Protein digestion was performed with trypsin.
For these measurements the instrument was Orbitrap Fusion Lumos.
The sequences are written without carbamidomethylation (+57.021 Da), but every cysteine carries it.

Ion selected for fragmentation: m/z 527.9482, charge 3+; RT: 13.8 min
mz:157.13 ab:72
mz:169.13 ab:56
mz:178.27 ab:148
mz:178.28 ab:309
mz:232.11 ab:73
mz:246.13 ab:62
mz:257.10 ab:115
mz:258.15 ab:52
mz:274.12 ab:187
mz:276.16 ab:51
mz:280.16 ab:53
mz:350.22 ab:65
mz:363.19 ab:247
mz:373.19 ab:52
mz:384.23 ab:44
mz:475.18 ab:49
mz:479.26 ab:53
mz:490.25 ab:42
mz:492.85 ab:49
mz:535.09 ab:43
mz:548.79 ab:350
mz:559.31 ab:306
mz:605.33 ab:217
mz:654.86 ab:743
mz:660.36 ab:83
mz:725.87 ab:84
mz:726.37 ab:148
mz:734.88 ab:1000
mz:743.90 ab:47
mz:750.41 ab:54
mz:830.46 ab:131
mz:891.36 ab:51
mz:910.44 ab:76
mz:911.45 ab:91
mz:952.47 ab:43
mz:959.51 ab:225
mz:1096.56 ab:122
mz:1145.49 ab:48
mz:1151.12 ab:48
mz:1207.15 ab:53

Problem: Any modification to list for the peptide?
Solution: Yep: acetylation on K7.

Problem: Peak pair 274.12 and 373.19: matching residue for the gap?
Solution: The peaks are 99.07 apart, matching valine (V) with residue mass 99.07.

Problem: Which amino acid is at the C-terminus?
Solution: The residue is lysine (K).

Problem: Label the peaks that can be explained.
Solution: y12 2+ at 734.88, y11 2+ at 654.86, y9 2+ at 548.79, y5 at 559.31, y3 at 363.19, y8 at 959.51, y10 2+ at 605.33, b2 at 274.12, y12-NH3 2+ at 726.37, y7 at 830.46, y9 at 1096.56, y12-H2O 2+ at 725.87, y6 at 660.36, int(VLH) at 350.22, a2 at 246.13, y5 2+ at 280.16, int(VLHE) at 479.26, y2-H2O at 258.15, b3 at 373.19, y2 at 276.16, y12 3+ at 490.25

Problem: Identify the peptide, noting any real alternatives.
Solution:
* LCVLHEK[Acetyl]TPVSEK	0.90